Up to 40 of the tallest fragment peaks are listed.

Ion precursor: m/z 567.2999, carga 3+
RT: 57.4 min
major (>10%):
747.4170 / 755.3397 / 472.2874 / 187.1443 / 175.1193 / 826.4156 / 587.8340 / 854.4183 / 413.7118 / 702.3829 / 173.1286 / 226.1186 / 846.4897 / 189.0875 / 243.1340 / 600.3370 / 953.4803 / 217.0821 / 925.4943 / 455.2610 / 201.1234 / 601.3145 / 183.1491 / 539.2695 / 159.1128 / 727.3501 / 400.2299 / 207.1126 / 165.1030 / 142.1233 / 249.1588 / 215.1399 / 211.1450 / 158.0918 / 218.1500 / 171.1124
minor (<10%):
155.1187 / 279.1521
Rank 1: SEGPRNNVVFQPLSR
Probability correct: 99%
Formula: C73H118N24O23
Matched intensity: 62%
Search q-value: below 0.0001
Neutral mass: 1698.878 Da
Order taken from the database: S1-E2, G3-N7, F10-Q11, P12-S14
Ion assignments: 175.12 y1, 472.29 y4, 747.42 y6, 846.49 y7, 217.08 b2, 755.34 b7, 854.42 b8, 953.48 b9, 158.09 y1-NH3, 455.26 y4-NH3, 189.09 a2, 727.35 a7, 826.42 a8, 173.13 int LS-CO, 183.15 int PL-CO, 201.12 int LS, 211.15 int PL, 226.12 int QP

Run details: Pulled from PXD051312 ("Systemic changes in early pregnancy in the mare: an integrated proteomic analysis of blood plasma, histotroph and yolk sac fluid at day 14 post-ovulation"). The analysed material came from Equus caballus. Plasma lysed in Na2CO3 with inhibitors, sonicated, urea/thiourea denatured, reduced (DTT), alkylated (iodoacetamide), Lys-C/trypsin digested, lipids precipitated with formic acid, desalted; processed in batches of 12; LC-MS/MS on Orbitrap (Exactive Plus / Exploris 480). Protease: trypsin. Ion dissociation was performed by HCD.